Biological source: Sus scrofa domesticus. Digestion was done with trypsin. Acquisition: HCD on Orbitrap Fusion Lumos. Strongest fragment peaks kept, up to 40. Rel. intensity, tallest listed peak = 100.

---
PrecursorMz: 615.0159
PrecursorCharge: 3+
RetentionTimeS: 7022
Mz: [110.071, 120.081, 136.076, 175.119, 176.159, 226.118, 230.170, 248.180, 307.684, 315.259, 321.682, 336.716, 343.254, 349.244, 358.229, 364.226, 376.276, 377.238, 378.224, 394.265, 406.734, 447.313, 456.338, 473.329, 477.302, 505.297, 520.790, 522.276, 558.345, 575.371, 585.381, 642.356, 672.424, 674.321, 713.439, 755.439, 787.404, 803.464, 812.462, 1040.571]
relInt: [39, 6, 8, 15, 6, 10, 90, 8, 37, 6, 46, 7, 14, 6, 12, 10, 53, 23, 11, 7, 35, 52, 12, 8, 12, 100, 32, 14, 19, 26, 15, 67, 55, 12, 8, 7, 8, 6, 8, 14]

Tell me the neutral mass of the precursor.
1842.026 Da, where the mass equals 3 times (m/z − 1.00728).

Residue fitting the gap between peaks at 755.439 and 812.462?
The spacing of 57.023 matches glycine (G), whose residue mass is 57.021.

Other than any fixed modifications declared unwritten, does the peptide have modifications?
Yes. To be listed: a TMT 6/10/11-plex tag on the N-terminus and a TMT 6/10/11-plex tag on K12.

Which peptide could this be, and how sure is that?
[+229.1629]-FQHLGLDMPQAK[+229.1629]
Confidence: confident

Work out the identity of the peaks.
376.276 y1+, 447.313 y2+, 575.371 y3+, 672.424 y4+, 336.716 y4++, 803.464 y5+, 377.238 b1+, 505.297 b2+, 642.356 b3+, 321.682 b3++, 755.439 b4+, 378.224 b4++, 812.462 b5+, 406.734 b5++, 1040.571 b7+, 520.790 b7++, 558.345 y3-NH3+, 349.244 a1+, 477.302 a2+, 226.118 internal PQ, 110.071 imm. H, 120.081 imm. F, 230.170 cleaved tag

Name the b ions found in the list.
b1, b2, b3, b4, b5 and b7.